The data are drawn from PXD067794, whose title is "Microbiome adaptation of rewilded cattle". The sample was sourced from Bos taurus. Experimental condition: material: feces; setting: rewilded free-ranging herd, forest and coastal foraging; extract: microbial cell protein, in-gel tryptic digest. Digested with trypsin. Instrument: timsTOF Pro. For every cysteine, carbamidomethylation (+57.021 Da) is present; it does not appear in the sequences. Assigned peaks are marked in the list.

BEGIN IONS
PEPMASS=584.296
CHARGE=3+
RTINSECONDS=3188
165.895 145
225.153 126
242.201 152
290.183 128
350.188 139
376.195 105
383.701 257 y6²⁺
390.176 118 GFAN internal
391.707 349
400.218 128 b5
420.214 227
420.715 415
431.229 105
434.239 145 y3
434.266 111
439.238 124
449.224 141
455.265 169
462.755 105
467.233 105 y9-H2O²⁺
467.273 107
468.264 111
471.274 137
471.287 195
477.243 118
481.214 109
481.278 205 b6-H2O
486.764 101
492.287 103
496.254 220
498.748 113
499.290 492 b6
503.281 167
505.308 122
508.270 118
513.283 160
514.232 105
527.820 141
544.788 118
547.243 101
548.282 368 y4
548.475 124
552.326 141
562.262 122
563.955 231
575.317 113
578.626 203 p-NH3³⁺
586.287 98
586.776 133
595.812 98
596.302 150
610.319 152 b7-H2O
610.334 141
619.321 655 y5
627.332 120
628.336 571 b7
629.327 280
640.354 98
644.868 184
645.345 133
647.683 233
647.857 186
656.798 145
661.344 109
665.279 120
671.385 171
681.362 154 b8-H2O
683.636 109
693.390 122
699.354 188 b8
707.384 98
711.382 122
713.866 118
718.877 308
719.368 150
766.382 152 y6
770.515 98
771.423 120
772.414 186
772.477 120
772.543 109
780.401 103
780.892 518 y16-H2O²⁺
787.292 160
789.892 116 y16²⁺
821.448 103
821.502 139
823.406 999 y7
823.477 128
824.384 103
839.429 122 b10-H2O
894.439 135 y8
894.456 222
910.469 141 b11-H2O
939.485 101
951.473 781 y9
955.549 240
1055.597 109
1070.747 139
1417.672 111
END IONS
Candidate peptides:
1. TAGGLVEATGAGFANTWK - 0.99
Monoisotopic mass: 1749.8686 Da
Share of listed intensity explained: 37%
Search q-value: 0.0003